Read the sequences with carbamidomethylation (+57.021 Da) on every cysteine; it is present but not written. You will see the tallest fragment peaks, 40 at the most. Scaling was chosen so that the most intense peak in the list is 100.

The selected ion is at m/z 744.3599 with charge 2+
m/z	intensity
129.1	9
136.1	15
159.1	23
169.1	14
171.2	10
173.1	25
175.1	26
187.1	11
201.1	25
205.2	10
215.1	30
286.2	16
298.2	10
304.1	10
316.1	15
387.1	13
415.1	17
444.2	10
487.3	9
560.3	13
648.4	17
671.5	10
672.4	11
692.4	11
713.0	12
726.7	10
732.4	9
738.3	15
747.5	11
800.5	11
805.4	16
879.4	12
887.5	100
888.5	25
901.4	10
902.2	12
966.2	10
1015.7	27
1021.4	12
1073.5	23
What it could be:
- VDAEWPTLSQGER - 0.99
PTMs: none; Molecular formula: C64H98N18O23; Monoisotopic mass: 1486.7052 Da; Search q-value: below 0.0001; From protein: ABC-type molybdenum transport system, ATPase component/photorepair protein PhrA (MSMEG_3215, A0QX91); Taxon: Mycolicibacterium smegmatis; Precursor neutral mass: 1486.705 Da; Stretches of unproven order: V1-D2, P6-G11
What each peak is: {"y1": 175.1, "y2": 304.1, "y8": 887.5, "y8^2": 444.2, "y9": 1073.5, "b2": 215.1, "b3": 286.2, "b4": 415.1, "a2": 187.1, "a4": 387.1, "imm W": 159.1, "y8 M+1": 888.5}

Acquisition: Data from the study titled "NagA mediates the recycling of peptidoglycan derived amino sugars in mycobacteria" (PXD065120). Taxon: Mycolicibacterium smegmatis. Sample conditions: material: whole cells; medium: Middlebrook 7H9; time: mid-exponential phase (OD600 0.8); genotype: wild type. The digest was prepared with trypsin. Mass spectrometer used: Orbitrap Fusion. The fragment scans are low resolution (about ±0.5 m/z).